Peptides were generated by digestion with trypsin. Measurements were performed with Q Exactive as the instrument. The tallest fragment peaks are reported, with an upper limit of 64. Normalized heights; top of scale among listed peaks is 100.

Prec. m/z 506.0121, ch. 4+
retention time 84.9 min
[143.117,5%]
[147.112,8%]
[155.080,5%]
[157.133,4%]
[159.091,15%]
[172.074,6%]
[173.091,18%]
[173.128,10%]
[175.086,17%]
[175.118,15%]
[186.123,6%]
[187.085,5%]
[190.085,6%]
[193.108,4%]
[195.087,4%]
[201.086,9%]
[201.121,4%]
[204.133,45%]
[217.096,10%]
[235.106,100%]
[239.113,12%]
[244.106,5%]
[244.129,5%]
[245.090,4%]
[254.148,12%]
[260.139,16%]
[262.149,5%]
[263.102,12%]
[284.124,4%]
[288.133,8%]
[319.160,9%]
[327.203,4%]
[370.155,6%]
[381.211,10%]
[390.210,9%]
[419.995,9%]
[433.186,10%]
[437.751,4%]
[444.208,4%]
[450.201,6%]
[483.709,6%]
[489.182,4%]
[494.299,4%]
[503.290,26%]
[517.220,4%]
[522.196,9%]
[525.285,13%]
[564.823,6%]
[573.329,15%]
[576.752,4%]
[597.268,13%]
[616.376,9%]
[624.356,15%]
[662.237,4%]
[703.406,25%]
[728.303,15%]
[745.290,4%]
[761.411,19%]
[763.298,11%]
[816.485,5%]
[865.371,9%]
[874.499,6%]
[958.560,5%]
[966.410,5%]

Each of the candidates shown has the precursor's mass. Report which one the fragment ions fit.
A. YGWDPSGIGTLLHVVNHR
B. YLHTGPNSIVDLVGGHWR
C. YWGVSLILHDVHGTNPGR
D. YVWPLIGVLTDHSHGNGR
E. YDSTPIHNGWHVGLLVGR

YGWDPSGIGTLLHVVNHR, candidate A.

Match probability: 0.99
Fragment ions:
ion	m/z
W immonium	159.091
y1	175.118
y6(2+)	381.211
y7(2+)	437.751
y8(2+)	494.299
b4	522.196
y4	525.285
y10-NH3(2+)	564.823
y10(2+)	573.329
y5	624.356
b7-H2O	745.290
y6	761.411
b7	763.298
y7	874.499
Likely also present: AETAAIAALSILQSR, 3+, precursor 505.62. Ions: b2 201.086, y2 262.149, y3 390.210, b5 444.208, y4 503.290, y5 616.376, y6 703.406, y7 816.485, y9 958.560